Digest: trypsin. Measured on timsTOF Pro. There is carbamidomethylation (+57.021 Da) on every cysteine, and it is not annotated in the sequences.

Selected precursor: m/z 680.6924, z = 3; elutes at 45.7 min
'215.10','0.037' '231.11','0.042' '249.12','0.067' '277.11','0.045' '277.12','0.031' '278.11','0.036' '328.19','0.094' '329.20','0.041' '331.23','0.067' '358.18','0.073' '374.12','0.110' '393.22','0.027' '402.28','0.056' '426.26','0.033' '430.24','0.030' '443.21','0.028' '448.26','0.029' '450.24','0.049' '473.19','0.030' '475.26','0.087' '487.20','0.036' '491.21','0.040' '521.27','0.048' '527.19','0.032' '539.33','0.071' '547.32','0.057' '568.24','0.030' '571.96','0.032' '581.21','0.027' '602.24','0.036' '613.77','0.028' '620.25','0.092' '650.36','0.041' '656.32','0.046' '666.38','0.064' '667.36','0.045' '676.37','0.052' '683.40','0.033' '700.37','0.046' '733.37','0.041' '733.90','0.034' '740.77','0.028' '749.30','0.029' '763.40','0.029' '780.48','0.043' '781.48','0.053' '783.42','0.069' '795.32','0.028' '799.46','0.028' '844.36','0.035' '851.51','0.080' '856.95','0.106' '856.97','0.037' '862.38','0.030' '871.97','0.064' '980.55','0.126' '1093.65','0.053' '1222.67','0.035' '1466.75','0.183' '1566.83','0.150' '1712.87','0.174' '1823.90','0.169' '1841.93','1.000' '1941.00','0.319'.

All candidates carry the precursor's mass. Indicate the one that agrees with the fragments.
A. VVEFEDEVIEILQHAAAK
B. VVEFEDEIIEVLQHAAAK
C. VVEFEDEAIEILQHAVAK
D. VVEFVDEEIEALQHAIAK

Choice D (VVEFVDEEIEALQHAIAK). Count of matched b and y ions: 12 for A, 7 for B, 7 for C and 18 for D.

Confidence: high, 99%
Fragment ions: 328.19 -> b3, 331.23 -> y3, 374.12 -> internal DEE, 393.22 -> internal HAIA, 426.26 -> y8++, 443.21 -> internal EIEA, 450.24 -> internal ALQH, 473.19 -> internal VDEE, 475.26 -> b4, 487.20 -> internal DEEI, 539.33 -> y5, 547.32 -> y10++, 650.36 -> y6-NH3, 667.36 -> y12-H2O++, 676.37 -> y12++, 780.48 -> y7, 783.42 -> y14++, 851.51 -> y8, 856.95 -> y15++, 980.55 -> y9, 1093.65 -> y10, 1222.67 -> y11, 1466.75 -> y13, 1712.87 -> y15, 1823.90 -> y16-H2O, 1841.93 -> y16, 1941.00 -> y17